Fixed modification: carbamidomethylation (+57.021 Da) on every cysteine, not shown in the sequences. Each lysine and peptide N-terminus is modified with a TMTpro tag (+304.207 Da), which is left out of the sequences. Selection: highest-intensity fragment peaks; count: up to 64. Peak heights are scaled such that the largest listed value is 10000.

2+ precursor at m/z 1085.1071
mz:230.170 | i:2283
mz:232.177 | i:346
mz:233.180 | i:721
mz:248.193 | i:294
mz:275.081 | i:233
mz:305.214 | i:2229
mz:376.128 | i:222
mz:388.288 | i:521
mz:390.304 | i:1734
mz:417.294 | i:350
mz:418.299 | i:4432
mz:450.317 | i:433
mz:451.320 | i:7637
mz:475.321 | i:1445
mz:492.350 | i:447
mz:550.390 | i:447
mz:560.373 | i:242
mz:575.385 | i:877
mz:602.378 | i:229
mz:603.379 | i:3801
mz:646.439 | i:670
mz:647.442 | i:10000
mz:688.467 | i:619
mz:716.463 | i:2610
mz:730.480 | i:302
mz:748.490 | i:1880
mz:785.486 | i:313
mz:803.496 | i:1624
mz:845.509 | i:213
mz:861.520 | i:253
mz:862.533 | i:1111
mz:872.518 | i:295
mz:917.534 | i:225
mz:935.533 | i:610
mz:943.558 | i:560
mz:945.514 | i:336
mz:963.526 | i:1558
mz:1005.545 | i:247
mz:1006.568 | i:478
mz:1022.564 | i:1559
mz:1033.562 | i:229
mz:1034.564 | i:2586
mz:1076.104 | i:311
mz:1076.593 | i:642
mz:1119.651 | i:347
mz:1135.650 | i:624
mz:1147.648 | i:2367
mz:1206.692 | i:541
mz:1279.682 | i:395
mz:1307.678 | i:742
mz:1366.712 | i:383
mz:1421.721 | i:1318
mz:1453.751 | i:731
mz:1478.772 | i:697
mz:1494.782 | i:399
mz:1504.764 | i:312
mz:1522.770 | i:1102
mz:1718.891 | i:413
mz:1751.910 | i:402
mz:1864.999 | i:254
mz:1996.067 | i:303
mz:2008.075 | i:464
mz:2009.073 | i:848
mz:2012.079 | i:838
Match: LGQLSCALCNTPVK
Estimated probability: 99%
Molecular formula: C81[13C]14H163N21[15N]4O27S2
Explained intensity: 84%
Bonds covered: 13 of 13
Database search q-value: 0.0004
Organism: Homo sapiens
Peak labels: 275.08: CN internal; 305.21: tag ion; 376.13: CNT internal; 390.30: a1+; 418.30: b1+; 451.32: y1+; 475.32: b2+; 550.39: y2+; 575.39: a3+; 603.38: b3+; 647.44: y3+; 688.47: a4+; 716.46: b4+; 730.48: y4-H2O+; 748.49: y4+; 785.49: b5-H2O+; 803.50: b5+; 845.51: y5-NH3+; 862.53: y5+; 935.53: a6+; 945.51: b6-H2O+; 963.53: b6+; 1005.55: y6-NH3+; 1006.57: a7+; 1022.56: y6+; 1034.56: b7+; 1076.10: p-H2O++; 1076.59: p-NH3++; 1119.65: a8+; 1135.65: y7+; 1147.65: b8+; 1206.69: y8+; 1279.68: a9+; 1307.68: b9+; 1366.71: y9+; 1421.72: b10+; 1453.75: y10+; 1494.78: a11+; 1504.76: b11-H2O+; 1522.77: b11+; 1718.89: b13+; 1751.91: y13+

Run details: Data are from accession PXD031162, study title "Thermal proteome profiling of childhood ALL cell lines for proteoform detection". The material is from Homo sapiens. Conditions of this sample: material: cells; health: childhood B cell precursor acute lymphoblastic leukemia; extract: soluble protein after heat treatment; fraction: 56. Proteolysis: trypsin. The peptide ions were fragmented by HCD; the mass spectrometer was Q Exactive HF.